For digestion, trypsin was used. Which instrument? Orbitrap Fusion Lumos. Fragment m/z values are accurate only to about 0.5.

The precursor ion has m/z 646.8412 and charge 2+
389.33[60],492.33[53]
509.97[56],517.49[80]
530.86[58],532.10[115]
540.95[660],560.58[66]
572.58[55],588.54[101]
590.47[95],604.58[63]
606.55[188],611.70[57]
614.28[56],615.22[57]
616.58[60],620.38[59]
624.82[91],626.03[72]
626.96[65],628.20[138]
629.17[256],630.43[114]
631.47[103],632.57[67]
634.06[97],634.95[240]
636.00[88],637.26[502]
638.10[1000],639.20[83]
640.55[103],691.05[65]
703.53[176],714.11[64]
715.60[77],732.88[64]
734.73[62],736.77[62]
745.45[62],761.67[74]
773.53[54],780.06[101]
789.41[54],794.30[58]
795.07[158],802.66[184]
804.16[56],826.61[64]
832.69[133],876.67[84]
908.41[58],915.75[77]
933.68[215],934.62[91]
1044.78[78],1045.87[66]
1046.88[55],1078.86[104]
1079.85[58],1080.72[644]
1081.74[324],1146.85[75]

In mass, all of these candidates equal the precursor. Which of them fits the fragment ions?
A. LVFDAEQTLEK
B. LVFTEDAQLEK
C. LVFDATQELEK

B fits best. Matched ions (b and y): 6 for A, 10 for B and 6 for C.

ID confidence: 0.99
Fragment annotation: 389.33 (y3), 517.49 (y4), 588.54 (y5), 703.53 (y6), 832.69 (y7), 933.68 (y8), 1080.72 (y9), 540.95 (y9^2), 590.47 (b5), 1146.85 (b10), 532.10 (y9-18^2), 572.58 (b5-18), 638.10 (prec-18^2), 934.62 (y8 M+1), 1081.74 (y9 M+1)